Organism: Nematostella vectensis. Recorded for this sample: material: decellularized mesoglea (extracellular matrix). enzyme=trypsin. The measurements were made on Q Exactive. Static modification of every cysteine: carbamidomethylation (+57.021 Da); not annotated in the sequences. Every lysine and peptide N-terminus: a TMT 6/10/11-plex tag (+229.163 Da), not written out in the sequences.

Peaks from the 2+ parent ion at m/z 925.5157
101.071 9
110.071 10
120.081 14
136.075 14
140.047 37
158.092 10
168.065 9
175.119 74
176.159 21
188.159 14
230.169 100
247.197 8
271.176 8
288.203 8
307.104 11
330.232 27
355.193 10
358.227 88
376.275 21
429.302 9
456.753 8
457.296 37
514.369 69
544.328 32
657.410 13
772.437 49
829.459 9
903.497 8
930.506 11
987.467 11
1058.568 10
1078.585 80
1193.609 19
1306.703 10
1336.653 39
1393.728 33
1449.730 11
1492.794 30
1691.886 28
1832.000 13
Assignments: 101.071 (imm Q), 136.075 (imm Y), 158.092 (y1-NH3), 175.119 (y1), 230.169 (cleaved tag), 271.176 (y2-NH3), 288.203 (y2), 330.232 (a1), 358.227 (b1), 429.302 (a2), 457.296 (b2), 514.369 (y4), 544.328 (b3), 657.410 (b4), 772.437 (b5), 829.459 (b6), 903.497 (y7-NH3), 930.506 (b7), 1058.568 (b8), 1078.585 (y9), 1193.609 (y10), 1306.703 (y11), 1336.653 (b10), 1393.728 (y12), 1449.730 (b11), 1492.794 (y13)
Putative peptide: QVSLDGTQYDLLIR - 99%
Modifications: only the fixed ones | Calculated mass: 1849.0148 Da | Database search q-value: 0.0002 | Taxon: Nematostella vectensis | Neutral mass: 1849.017 Da | Residues the ladder does not order: Y9-D10